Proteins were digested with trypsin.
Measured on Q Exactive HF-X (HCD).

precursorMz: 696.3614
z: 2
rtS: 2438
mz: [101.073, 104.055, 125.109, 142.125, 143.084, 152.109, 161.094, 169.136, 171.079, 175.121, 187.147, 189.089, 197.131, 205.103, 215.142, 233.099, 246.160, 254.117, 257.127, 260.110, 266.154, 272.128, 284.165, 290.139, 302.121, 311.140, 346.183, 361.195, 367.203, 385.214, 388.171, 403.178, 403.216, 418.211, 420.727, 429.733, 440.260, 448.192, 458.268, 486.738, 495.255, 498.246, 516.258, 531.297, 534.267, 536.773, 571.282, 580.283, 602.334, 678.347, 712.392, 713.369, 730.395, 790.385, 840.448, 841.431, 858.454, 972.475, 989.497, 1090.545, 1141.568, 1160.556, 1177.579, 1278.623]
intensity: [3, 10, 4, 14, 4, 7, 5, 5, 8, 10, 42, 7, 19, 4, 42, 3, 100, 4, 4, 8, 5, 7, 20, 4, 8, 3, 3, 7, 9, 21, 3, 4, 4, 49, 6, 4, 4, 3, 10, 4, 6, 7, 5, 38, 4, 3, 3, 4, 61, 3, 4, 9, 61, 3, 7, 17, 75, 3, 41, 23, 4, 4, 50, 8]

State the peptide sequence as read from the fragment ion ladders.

The uncharged mass of the precursor at m/z 696.3614 (2+) is 1390.708 Da.

From a start of water plus a proton (19.018), the y ions read from the C-terminal end:
y1 175.121: +156.103 = R
y2 246.160: +71.039 = A
y4 418.211: +172.051 = a gap that fits D + G (order open)
y5 531.297: +113.086 = L/I
y6 602.334: +71.037 = A
y7 730.395: +128.061 = Q
y8 858.454: +128.059 = Q
y9 989.497: +131.043 = M
y10 1090.545: +101.048 = T
y11 1177.579: +87.034 = S
y12 1278.623: +101.044 = T
Final y -> MH+: 113.09 = L/I

Take a proton (1.007) as the start and read the b series from the N-terminus:
b2 215.142: +214.135 = a gap that fits L/I + T (order open)
b ion 534.267: +319.125 = an open gap
b ion 790.385: +256.118 = a gap consistent with Q + Q

Together the steps give LTSTMQQAL[172.051 Da]AR, with each open stretch written as its mass. Read L as L or I.

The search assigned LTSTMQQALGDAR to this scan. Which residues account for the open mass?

172.051: GD, 172.048 by calculation
Whole peptide: calculated 1390.687 Da, measured 1390.708.

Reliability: 0.99
Fragment matches: 101.073 imm(Q); 104.055 imm(M); 161.094 internal TS-CO; 171.079 internal TS-H2O; 175.121 y1; 187.147 a2; 189.089 internal TS; 197.131 b2-H2O; 205.103 internal TM-CO; 215.142 b2; 233.099 internal TM; 246.160 y2; 257.127 internal QQ; 260.110 internal MQ; 272.128 internal TST-H2O; 284.165 b3-H2O; 290.139 internal TST; 385.214 b4-H2O; 388.171 internal MQQ; 418.211 y4; 420.727 y8-H2O++; 429.733 y8++; 448.192 internal STMQ; 486.738 y9-NH3++; 495.255 y9++; 516.258 b5-H2O; 531.297 y5; 534.267 b5; 536.773 y10-H2O++; 580.283 y11-H2O++; 602.334 y6; 713.369 y7-NH3; 730.395 y7; 790.385 b7; 840.448 y8-H2O; 841.431 y8-NH3; 858.454 y8; 972.475 y9-NH3; 989.497 y9; 1090.545 y10; 1160.556 y11-NH3; 1177.579 y11; 1278.623 y12